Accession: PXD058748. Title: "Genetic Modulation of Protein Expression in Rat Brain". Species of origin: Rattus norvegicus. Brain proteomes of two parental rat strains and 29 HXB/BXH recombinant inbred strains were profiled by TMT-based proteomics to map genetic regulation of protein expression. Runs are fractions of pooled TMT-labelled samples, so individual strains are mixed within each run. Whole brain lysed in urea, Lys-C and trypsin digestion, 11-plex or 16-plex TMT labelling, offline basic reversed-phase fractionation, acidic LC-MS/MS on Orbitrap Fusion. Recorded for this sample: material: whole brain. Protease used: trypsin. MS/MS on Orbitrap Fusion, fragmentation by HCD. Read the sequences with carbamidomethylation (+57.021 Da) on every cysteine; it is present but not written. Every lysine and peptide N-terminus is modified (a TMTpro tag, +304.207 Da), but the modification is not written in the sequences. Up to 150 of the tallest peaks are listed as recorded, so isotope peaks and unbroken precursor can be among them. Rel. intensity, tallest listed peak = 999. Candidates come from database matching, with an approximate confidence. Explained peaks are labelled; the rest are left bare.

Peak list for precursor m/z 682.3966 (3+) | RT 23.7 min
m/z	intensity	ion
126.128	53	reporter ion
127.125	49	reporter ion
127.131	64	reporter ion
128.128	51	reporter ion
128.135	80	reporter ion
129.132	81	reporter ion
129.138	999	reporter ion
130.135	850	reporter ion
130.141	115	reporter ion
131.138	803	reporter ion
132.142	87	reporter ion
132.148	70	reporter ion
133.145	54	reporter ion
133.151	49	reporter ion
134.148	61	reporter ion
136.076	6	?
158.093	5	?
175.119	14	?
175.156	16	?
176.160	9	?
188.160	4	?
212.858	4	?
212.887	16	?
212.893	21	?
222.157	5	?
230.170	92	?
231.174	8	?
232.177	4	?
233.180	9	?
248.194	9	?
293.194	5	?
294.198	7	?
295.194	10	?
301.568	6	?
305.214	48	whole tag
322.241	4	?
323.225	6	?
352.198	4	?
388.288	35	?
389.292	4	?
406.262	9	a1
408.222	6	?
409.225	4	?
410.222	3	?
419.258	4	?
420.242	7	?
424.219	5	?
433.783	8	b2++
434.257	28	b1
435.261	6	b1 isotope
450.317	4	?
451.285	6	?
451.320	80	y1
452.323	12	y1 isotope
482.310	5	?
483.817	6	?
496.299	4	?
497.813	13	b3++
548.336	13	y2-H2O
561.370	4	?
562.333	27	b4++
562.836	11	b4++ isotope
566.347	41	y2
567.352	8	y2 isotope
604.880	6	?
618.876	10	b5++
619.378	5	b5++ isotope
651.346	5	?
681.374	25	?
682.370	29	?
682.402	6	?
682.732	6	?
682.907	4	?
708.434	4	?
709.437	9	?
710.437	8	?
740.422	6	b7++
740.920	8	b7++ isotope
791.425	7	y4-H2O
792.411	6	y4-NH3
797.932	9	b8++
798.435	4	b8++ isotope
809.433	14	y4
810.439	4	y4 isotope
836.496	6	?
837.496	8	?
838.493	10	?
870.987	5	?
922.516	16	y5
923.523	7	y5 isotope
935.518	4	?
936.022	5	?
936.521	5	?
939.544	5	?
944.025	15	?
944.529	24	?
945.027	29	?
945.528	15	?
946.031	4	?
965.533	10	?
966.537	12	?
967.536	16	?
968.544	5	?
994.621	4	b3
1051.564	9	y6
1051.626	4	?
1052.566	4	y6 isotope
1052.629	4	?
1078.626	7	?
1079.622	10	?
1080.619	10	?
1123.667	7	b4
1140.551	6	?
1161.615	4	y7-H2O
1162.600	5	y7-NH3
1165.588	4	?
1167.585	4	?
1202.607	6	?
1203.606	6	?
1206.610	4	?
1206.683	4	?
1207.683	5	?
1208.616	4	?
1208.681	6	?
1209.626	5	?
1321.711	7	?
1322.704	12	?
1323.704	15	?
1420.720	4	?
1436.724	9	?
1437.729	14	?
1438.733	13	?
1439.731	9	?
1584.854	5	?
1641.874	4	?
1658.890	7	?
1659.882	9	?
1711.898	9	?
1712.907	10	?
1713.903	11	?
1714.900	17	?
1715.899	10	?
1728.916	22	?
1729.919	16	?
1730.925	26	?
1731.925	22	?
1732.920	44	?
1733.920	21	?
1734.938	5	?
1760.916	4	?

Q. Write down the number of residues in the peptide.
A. 9 residues long.

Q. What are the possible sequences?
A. EKQELQDDK, probability 99%